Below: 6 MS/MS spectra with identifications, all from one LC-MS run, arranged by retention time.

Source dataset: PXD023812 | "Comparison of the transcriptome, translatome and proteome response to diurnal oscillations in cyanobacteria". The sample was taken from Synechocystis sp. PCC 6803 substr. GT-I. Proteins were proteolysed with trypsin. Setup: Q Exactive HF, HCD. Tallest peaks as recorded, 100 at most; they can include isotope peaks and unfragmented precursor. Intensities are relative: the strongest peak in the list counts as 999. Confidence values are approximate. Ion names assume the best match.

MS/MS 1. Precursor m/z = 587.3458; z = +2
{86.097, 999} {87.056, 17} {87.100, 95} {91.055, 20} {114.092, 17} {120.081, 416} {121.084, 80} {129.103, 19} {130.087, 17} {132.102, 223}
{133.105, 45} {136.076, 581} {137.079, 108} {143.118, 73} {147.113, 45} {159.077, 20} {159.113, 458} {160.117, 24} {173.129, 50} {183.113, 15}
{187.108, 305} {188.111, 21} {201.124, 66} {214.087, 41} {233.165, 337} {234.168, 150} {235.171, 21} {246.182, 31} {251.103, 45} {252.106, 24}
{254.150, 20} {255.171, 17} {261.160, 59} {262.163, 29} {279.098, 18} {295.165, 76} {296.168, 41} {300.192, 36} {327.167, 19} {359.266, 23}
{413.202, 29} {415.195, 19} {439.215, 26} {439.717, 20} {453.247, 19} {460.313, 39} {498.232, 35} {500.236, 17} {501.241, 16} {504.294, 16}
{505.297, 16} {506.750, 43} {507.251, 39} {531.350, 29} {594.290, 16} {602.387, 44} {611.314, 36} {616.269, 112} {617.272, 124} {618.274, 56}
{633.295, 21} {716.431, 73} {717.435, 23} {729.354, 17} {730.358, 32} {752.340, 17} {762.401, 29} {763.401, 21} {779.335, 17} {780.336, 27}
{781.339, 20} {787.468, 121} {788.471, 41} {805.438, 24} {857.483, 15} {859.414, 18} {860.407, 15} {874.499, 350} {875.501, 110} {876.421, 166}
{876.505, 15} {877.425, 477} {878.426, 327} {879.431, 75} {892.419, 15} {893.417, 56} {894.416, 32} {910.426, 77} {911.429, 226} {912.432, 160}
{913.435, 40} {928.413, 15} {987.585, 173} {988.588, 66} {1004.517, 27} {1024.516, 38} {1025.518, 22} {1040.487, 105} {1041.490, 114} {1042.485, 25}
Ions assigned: 86.097 immonium L/I, 87.056 immonium N, 87.100 immonium L/I M+1, 129.103 y(1)-18, 130.087 y(1)-17, 147.113 y(1), 159.113 a(2), 160.117 a(2) M+1, 187.108 b(2), 188.111 b(2) M+1, 246.182 y(2), 300.192 b(3), 359.266 y(3), 460.313 y(4), 531.350 y(5), 602.387 y(6), 716.431 y(7), 717.435 y(7) M+1, 787.468 y(8), 788.471 y(8) M+1, 874.499 y(9), 875.501 y(9) M+1, 876.505 y(9) M+2, 987.585 y(10), 988.588 y(10) M+1
Hits:
1. SVISANAATIVK 0.99
Precursor mass error: +0.5 ppm
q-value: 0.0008
Species: Synechocystis sp.

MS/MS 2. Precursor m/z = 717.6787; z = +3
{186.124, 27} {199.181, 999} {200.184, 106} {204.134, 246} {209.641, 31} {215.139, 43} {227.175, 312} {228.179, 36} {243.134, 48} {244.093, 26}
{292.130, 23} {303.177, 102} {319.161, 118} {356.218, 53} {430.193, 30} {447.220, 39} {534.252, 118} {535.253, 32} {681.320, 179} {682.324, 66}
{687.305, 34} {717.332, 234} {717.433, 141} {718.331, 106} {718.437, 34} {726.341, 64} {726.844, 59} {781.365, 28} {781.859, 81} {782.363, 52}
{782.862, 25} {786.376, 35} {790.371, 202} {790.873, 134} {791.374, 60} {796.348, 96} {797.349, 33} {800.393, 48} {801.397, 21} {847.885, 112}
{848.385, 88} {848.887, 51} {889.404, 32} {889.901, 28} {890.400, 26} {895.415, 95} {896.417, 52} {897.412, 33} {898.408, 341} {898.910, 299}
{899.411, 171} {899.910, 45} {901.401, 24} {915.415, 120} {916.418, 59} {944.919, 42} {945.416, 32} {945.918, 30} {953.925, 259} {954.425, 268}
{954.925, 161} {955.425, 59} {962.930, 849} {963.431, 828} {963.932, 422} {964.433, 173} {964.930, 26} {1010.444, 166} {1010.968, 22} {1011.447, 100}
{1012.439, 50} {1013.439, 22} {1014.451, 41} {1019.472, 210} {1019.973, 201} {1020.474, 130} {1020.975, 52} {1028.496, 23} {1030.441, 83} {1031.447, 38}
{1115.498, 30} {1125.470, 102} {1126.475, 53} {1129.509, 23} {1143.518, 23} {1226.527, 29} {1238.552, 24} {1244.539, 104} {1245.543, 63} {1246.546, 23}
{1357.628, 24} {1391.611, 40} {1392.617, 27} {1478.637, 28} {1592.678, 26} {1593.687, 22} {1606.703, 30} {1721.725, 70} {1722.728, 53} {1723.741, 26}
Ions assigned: 186.124 y(2)-18, 199.181 a(2), 200.184 a(2) M+1, 204.134 y(2), 215.139 internal IE-28, 227.175 b(2), 228.179 b(2) M+1, 243.134 internal IE, 244.093 internal DQ, 319.161 y(3), 356.218 b(3), 430.193 y(4)-17, 447.220 y(4), 534.252 y(5), 535.253 y(5) M+1, 681.320 y(6), 682.324 y(6) M+1, 726.341 y(13)^2, 726.844 y(13)^2 M+1, 781.365 y(14)-18^2, 781.859 y(14)-17^2, 782.363 y(14)-17^2 M+1, 782.862 y(14)-17^2 M+2, 790.371 y(14)^2, 790.873 y(14)^2 M+1, 791.374 y(14)^2 M+2, 796.348 y(7), 797.349 y(7) M+1, 800.393 b(14)-18^2, 847.885 y(15)^2, 848.385 y(15)^2 M+1, 848.887 y(15)^2 M+2, 889.404 y(16)-18^2, 889.901 y(16)-18^2 M+1, 890.400 y(16)-18^2 M+2, 895.415 y(8), 896.417 y(8) M+1, 897.412 y(8) M+2, 898.408 y(16)^2, 898.910 y(16)^2 M+1, 899.411 y(16)^2 M+2, 899.910 y(16)^2 M+3, 953.925 y(17)-18^2, 954.425 y(17)-18^2 M+1, 954.925 y(17)-18^2 M+2, 955.425 y(17)-18^2 M+3, 962.930 y(17)^2, 963.431 y(17)^2 M+1, 963.932 y(17)^2 M+2, 964.433 y(17)^2 M+3, 1010.444 y(9), 1011.447 y(9) M+1, 1019.472 y(18)^2, 1019.973 y(18)^2 M+1, 1020.474 y(18)^2 M+2, 1020.975 y(18)^2 M+3, 1125.470 y(10), 1126.475 y(10) M+1, 1238.552 y(11)
Hits:
1. IIETDQGRLN[+0.9840]DVDFSQDGK 0.99
Precursor mass error: +0.7 ppm
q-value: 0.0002
Species: Synechocystis sp.

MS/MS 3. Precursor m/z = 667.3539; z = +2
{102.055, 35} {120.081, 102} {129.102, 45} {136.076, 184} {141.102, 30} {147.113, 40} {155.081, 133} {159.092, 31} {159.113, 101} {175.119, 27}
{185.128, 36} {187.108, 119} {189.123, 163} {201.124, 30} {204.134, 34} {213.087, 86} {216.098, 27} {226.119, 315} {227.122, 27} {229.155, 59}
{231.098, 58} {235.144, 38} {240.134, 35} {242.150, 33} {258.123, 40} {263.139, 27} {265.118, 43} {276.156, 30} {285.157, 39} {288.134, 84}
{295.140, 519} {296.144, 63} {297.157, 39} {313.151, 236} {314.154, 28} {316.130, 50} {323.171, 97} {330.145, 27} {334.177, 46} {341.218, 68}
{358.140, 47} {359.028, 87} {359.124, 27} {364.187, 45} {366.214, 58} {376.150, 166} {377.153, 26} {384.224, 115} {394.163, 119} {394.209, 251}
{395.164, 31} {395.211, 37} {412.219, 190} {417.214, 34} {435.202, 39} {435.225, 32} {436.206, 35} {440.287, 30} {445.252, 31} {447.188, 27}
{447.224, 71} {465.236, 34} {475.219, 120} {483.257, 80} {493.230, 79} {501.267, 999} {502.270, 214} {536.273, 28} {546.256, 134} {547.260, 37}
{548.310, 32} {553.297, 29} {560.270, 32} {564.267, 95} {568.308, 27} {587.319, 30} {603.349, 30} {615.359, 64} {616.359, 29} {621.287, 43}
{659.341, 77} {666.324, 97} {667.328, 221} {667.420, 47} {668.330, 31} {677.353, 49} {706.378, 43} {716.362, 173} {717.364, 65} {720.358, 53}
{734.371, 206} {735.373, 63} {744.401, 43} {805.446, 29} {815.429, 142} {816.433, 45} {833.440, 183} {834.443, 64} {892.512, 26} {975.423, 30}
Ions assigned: 102.055 a(1), 136.076 immonium Y, 155.081 internal PG, 159.113 internal SV-28, 185.128 internal AL, 187.108 internal SV, 189.123 y(2), 213.087 b(2)-18, 216.098 internal GAS, 226.119 internal PGA, 227.122 internal PGA M+1, 231.098 b(2), 235.144 internal YV-28, 242.150 internal ALG, 263.139 internal YV, 265.118 internal TY, 276.156 y(3), 313.151 internal PGAS, 314.154 internal PGAS M+1, 334.177 internal YVA, 341.218 internal VALG, 364.187 internal TYV, 376.150 b(3)-18, 377.153 b(3)-18 M+1, 394.163 b(3), 395.164 b(3) M+1, 412.219 internal PGASV, 435.225 internal TYVA, 465.236 a(4), 475.219 b(4)-18, 483.257 y(6)-18, 493.230 b(4), 501.267 y(6), 502.270 y(6) M+1, 536.273 a(5), 546.256 b(5)-18, 547.260 b(5)-18 M+1, 564.267 b(5), 659.341 b(6)-18, 677.353 b(6), 706.378 a(7), 716.362 b(7)-18, 717.364 b(7)-18 M+1, 734.371 b(7), 735.373 b(7) M+1, 805.446 a(8), 815.429 b(8)-18, 816.433 b(8)-18 M+1, 833.440 b(8), 834.443 b(8) M+1
Hits:
1. ETYVALGVPGASVA 0.99
Precursor mass error: +0.5 ppm
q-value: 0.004
Species: Synechocystis sp.

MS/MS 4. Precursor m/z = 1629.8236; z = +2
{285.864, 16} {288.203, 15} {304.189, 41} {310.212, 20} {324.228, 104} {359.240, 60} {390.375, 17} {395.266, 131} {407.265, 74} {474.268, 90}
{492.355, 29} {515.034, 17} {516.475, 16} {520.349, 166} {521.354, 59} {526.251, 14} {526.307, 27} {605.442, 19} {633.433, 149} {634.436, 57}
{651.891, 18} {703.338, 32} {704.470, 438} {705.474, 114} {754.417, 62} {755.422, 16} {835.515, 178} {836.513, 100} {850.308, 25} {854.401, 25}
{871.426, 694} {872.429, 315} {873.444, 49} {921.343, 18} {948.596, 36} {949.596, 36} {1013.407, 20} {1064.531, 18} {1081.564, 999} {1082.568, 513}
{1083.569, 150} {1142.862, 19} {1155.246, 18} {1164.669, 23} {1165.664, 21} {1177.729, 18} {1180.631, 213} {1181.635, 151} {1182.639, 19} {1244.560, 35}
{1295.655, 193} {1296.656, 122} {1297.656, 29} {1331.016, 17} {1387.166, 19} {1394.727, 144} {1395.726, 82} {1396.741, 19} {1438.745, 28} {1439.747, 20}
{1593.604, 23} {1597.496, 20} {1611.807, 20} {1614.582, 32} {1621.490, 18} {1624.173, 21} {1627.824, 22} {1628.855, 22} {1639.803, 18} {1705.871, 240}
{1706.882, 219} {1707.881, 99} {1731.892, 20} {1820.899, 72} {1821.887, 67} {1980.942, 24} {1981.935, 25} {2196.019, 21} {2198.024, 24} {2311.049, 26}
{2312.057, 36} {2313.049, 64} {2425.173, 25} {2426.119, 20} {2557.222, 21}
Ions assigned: 288.203 y(2), 310.212 b(3), 324.228 internal IPI, 359.240 y(3), 395.266 internal PIIA, 407.265 b(4), 474.268 y(4), 492.355 a(5), 520.349 b(5), 521.354 b(5) M+1, 526.251 internal PDVVD, 526.307 internal PIIAM, 605.442 a(6), 633.433 b(6), 634.436 b(6) M+1, 703.338 y(6), 704.470 b(7), 705.474 b(7) M+1, 835.515 b(8), 836.513 b(8) M+1, 854.401 y(8)-17, 871.426 y(8), 872.429 y(8) M+1, 948.596 b(9), 949.596 b(9) M+1, 1064.531 y(10)-17, 1081.564 y(10), 1082.568 y(10) M+1, 1083.569 y(10) M+2, 1164.669 b(11), 1165.664 b(11) M+1, 1180.631 y(11), 1181.635 y(11) M+1, 1182.639 y(11) M+2, 1295.655 y(12), 1296.656 y(12) M+1, 1297.656 y(12) M+2, 1394.727 y(13), 1395.726 y(13) M+1, 1396.741 y(13) M+2, 1438.745 b(13), 1439.747 b(13) M+1, 1705.871 y(16), 1706.882 y(16) M+1, 1707.881 y(16) M+2, 1820.899 y(17), 1821.887 y(17) M+1, 1980.942 y(18), 1981.935 y(18) M+1, 2196.019 y(20), 2311.049 y(21), 2312.057 y(21) M+1, 2313.049 y(21) M+2
Hits:
1. [+26.0157]-LGIPIIAMLDTNC[+57.0215]DPDVVDVPIPANDDAIR 0.90
Precursor mass error: +0.4 ppm
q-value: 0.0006
Species: Synechocystis sp.

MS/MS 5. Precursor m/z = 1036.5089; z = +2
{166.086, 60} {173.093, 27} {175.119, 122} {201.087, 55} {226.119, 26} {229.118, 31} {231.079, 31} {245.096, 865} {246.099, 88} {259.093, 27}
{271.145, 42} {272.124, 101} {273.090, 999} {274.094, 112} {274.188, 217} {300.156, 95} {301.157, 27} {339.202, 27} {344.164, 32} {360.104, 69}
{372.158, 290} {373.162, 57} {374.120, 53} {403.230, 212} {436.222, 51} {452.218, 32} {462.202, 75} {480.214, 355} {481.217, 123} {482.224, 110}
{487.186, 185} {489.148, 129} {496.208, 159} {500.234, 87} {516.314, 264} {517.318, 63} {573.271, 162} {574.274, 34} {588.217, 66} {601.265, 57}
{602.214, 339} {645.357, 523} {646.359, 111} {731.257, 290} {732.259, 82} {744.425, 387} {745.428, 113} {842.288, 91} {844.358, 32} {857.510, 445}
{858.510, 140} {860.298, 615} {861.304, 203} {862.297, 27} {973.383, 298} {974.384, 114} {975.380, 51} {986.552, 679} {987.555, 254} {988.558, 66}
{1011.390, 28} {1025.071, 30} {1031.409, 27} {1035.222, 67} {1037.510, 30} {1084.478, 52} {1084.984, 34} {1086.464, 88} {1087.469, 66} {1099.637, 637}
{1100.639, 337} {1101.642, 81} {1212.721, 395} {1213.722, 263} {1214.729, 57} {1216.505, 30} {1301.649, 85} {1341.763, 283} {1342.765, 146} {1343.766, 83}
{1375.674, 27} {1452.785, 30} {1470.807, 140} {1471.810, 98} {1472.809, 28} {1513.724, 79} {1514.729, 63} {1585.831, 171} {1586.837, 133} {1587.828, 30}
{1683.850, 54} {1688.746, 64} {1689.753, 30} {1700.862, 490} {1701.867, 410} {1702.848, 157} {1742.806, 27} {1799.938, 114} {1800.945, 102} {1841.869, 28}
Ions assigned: 175.119 y(1), 229.118 internal VE, 245.096 a(2), 246.099 a(2) M+1, 259.093 internal EE, 273.090 b(2), 274.094 b(2) M+1, 274.188 y(2), 344.164 a(3), 360.104 internal DDE, 372.158 b(3), 373.162 b(3) M+1, 374.120 internal DEE, 403.230 y(3), 487.186 b(4), 489.148 internal DDEE, 516.314 y(4), 517.318 y(4) M+1, 602.214 b(5), 645.357 y(5), 646.359 y(5) M+1, 731.257 b(6), 732.259 b(6) M+1, 744.425 y(6), 745.428 y(6) M+1, 842.288 b(7)-18, 857.510 y(7), 858.510 y(7) M+1, 860.298 b(7), 861.304 b(7) M+1, 973.383 b(8), 974.384 b(8) M+1, 975.380 b(8) M+2, 986.552 y(8), 987.555 y(8) M+1, 988.558 y(8) M+2, 1086.464 b(9), 1087.469 b(9) M+1, 1099.637 y(9), 1100.639 y(9) M+1, 1101.642 y(9) M+2, 1212.721 y(10), 1213.722 y(10) M+1, 1214.729 y(10) M+2, 1341.763 y(11), 1342.765 y(11) M+1, 1343.766 y(11) M+2, 1452.785 y(12)-18, 1470.807 y(12), 1471.810 y(12) M+1, 1472.809 y(12) M+2, 1585.831 y(13), 1586.837 y(13) M+1, 1587.828 y(13) M+2, 1700.862 y(14), 1701.867 y(14) M+1, 1799.938 y(15), 1800.945 y(15) M+1
Hits:
1. [+26.0157]-DMVDDEELLELVELEVR 0.85
2. something else 0.15
Precursor mass error: +0.1 ppm
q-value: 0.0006
Species: Synechocystis sp.

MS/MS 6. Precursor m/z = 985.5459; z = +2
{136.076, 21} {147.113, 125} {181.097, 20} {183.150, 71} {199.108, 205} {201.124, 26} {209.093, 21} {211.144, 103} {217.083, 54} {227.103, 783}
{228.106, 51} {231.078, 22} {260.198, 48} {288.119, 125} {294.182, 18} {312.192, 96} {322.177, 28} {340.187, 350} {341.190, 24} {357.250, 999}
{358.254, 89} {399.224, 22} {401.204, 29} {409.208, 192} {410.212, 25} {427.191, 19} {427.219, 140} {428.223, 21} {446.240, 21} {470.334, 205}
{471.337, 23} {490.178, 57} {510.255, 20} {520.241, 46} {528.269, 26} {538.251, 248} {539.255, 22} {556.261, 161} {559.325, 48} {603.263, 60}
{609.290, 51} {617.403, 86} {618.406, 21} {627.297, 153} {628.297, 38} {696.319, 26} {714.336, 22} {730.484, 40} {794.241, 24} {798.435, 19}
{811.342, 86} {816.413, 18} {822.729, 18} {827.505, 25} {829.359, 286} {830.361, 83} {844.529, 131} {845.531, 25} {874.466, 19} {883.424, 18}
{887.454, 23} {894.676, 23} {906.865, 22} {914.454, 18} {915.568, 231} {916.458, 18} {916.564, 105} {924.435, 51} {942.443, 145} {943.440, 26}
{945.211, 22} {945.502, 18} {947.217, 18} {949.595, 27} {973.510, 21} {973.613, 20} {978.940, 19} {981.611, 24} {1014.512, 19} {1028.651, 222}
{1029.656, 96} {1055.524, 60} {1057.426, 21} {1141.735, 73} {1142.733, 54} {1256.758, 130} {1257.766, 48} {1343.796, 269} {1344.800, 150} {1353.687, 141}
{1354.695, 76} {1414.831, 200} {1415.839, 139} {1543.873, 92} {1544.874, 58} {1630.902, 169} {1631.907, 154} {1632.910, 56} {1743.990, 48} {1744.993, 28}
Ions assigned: 147.113 y(1), 183.150 internal IP-28, 199.108 a(2), 201.124 internal LS, 209.093 b(2)-18, 211.144 internal IP, 217.083 internal SE, 227.103 b(2), 228.106 b(2) M+1, 260.198 y(2), 288.119 internal SEA, 312.192 a(3), 322.177 b(3)-18, 340.187 b(3), 341.190 b(3) M+1, 357.250 y(3), 358.254 y(3) M+1, 399.224 a(4), 401.204 internal ALSE, 409.208 b(4)-18, 410.212 b(4)-18 M+1, 427.219 b(4), 428.223 b(4) M+1, 446.240 internal ANLF, 470.334 y(4), 471.337 y(4) M+1, 528.269 a(5), 538.251 b(5)-18, 539.255 b(5)-18 M+1, 556.261 b(5), 609.290 b(6)-18, 617.403 y(5), 618.406 y(5) M+1, 627.297 b(6), 628.297 b(6) M+1, 696.319 b(7)-18, 714.336 b(7), 730.484 y(6), 811.342 b(8)-18, 827.505 y(7)-17, 829.359 b(8), 830.361 b(8) M+1, 844.529 y(7), 845.531 y(7) M+1, 915.568 y(8), 916.564 y(8) M+1, 924.435 b(9)-18, 942.443 b(9), 943.440 b(9) M+1, 1028.651 y(9), 1029.656 y(9) M+1, 1055.524 b(10), 1141.735 y(10), 1142.733 y(10) M+1, 1256.758 y(11), 1257.766 y(11) M+1, 1343.796 y(12), 1344.800 y(12) M+1, 1353.687 b(13), 1354.695 b(13) M+1, 1414.831 y(13), 1415.839 y(13) M+1, 1543.873 y(14), 1544.874 y(14) M+1, 1630.902 y(15), 1631.907 y(15) M+1, 1632.910 y(15) M+2, 1743.990 y(16), 1744.993 y(16) M+1
Hits:
1. [+26.0157]-EALSEASDIIANLFIPLK 0.85
2. something else 0.15
Precursor mass error: +0.0 ppm
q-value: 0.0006
Species: Synechocystis sp.